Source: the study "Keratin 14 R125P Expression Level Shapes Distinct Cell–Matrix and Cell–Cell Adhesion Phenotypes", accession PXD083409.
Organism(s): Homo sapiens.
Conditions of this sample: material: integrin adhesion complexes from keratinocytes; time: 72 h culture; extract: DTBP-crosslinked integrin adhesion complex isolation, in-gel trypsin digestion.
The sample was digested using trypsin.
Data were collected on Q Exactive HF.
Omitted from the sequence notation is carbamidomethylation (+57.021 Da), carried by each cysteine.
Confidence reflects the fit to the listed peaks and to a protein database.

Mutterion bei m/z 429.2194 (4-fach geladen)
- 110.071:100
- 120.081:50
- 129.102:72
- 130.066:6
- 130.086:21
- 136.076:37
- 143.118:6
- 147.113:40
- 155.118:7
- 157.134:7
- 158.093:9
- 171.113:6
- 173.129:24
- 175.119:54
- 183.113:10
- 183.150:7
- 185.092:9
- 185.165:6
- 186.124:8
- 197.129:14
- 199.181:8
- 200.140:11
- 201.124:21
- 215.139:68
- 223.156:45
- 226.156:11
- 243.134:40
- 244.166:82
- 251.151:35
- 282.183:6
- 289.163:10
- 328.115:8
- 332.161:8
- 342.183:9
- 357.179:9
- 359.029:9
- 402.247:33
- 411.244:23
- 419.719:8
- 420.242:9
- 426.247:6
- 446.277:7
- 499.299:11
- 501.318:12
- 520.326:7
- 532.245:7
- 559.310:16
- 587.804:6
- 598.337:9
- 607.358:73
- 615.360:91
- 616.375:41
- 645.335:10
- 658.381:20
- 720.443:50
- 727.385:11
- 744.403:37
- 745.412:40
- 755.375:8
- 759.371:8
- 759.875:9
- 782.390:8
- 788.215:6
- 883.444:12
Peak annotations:
175.119,y1 +R
289.163,y2 +N
532.245,y4 +EN
645.335,y5 +L
782.390,y6 +H
883.444,y7 +T
587.804,y9++ +YK
759.371,y12++ +DDI
197.129,b2 +VP
357.179,b9+++
158.093,y1-NH3
110.071,imm(H)
136.076,imm(Y)
759.875,y12++ iso1
Candidate: VPDDIYKTHLENNR [firm]
PTMs: none
Theoretical neutral mass: 1712.8482 Da
Share of listed intensity explained: 20%
Bond coverage: 8 of 13
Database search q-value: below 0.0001
Source protein: 26S proteasome non-ATPase regulatory subunit 2 (PSMD2, Q13200)
Organism: Homo sapiens
Observed mass: 1712.848 Da
Order taken from the database: V1-P2, D3-I5, Y6-K7, E11-N12